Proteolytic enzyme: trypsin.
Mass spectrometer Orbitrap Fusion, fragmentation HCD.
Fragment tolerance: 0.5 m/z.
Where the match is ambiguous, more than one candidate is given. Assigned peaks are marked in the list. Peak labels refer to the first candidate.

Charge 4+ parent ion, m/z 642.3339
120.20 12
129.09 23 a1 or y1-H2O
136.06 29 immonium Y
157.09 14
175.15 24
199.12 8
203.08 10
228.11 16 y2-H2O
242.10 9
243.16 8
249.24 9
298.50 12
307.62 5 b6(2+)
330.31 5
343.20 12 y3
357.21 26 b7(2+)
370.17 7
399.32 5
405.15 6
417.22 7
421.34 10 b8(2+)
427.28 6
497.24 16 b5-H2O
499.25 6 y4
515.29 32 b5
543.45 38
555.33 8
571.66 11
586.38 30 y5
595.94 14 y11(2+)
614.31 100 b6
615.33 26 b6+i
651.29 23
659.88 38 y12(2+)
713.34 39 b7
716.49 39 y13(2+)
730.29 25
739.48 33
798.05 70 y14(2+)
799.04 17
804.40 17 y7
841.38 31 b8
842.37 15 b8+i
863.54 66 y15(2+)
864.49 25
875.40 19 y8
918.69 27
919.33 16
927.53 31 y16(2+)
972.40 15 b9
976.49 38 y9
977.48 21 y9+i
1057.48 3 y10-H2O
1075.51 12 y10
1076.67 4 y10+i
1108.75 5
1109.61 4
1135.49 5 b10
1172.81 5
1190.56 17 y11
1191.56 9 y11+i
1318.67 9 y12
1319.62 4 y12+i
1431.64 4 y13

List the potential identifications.
#1 REGATVVQMYLQDVTASMSRPVK: firm, 99%

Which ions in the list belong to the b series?
b5, b6, b7, b8, b9 and b10.